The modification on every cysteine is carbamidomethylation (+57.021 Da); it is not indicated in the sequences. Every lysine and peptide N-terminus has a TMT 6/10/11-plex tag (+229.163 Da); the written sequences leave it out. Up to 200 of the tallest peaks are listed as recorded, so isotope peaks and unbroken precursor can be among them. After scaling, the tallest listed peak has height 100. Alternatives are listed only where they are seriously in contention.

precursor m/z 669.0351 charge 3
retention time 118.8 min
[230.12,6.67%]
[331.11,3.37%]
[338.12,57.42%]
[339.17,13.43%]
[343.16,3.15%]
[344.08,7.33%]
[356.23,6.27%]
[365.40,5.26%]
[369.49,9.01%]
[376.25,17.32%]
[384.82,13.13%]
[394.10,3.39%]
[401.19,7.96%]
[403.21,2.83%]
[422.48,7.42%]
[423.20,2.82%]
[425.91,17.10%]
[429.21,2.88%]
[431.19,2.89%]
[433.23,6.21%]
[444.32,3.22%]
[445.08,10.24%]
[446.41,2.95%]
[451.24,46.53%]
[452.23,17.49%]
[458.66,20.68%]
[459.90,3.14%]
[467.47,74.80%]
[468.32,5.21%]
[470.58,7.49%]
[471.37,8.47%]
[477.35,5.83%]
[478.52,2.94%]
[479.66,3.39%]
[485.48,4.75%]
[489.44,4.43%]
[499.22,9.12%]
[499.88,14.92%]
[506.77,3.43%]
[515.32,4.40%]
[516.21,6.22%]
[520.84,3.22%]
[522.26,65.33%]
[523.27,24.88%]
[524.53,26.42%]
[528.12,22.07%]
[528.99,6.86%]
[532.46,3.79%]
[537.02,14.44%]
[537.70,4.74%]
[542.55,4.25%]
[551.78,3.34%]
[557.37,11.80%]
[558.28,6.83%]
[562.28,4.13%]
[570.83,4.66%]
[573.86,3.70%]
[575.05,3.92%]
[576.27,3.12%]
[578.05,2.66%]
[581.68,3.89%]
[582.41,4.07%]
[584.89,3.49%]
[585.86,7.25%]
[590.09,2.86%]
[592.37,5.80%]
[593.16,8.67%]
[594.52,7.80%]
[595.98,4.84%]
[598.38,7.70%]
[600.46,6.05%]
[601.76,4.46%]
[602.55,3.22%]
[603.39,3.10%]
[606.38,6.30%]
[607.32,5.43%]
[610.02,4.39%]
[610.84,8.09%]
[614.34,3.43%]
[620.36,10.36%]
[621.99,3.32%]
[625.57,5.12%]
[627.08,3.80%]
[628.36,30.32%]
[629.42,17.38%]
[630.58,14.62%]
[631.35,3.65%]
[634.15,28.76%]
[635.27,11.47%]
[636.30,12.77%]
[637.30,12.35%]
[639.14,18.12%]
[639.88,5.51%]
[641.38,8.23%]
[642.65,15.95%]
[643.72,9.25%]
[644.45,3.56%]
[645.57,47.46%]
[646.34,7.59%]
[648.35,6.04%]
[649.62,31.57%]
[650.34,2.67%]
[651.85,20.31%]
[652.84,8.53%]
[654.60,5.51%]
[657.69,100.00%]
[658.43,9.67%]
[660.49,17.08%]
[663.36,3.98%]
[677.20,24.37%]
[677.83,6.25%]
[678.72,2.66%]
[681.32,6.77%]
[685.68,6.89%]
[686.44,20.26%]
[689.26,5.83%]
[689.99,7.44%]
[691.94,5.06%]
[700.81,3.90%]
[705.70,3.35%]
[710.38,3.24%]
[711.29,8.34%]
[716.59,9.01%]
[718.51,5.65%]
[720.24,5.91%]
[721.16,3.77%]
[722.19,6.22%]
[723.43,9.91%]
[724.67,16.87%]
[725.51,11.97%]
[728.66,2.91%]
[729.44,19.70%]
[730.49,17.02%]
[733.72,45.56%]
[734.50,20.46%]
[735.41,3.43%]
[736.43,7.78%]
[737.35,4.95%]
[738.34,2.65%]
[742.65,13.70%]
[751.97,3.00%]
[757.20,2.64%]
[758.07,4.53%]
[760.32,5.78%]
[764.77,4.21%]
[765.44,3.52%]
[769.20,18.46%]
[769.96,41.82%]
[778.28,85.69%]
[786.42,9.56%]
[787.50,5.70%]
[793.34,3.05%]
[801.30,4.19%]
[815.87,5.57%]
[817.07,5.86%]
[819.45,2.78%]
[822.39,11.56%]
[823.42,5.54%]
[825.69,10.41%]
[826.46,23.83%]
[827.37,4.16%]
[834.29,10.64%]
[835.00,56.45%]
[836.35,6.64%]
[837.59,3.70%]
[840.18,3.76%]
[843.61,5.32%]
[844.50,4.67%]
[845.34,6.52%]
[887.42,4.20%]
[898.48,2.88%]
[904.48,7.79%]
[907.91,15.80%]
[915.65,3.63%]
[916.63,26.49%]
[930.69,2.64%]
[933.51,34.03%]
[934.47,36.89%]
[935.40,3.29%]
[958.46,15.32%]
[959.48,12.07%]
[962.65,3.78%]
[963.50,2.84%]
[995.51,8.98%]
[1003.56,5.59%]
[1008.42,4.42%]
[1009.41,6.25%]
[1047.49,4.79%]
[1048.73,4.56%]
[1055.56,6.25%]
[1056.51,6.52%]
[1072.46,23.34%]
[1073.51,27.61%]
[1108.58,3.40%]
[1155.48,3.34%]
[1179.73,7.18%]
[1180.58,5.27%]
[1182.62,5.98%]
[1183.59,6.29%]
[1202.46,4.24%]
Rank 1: TLLATGGDNPNSLAIYR
Estimated confidence: firm
Mods: only the fixed ones | Calculated mass: 2004.0843 Da | Error: -0.4 ppm | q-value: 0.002 | Protein's organism: Homo sapiens | Measured neutral mass: 2004.083 Da | Stretches of unproven order: G7-D8, P10-L13, Y16-R17
Peak annotations:
338.12 → y2
451.24 → y3
522.26 → y4
933.51 → y8
467.47 → y8++
1047.49 → y9
524.53 → y9++
331.11 → b1
444.32 → b2
557.37 → b3
628.36 → b4
729.44 → b5
786.42 → b6
958.46 → b8
1072.46 → b9
537.02 → b9++
742.65 → b13++
778.28 → b14++
452.23 → y3 isotope
523.27 → y4 isotope
787.50 → b6 isotope

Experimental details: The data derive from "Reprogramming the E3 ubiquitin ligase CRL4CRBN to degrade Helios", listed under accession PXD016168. Sample source (organism): Homo sapiens. Recorded for this sample: run type: fraction series; strain: Jurkat; material: cells; health: T-cell acute lymphoblastic leukemia cell line; time: 4 hours; tmt channels: vehicle (DMSO) x3, ALV1 1 µM, ALV2 1 µM; fraction: 4. Protein digestion was performed with trypsin. Instrument: Orbitrap Fusion Lumos (fragmentation by CID). Fragment m/z values are accurate only to about 0.5.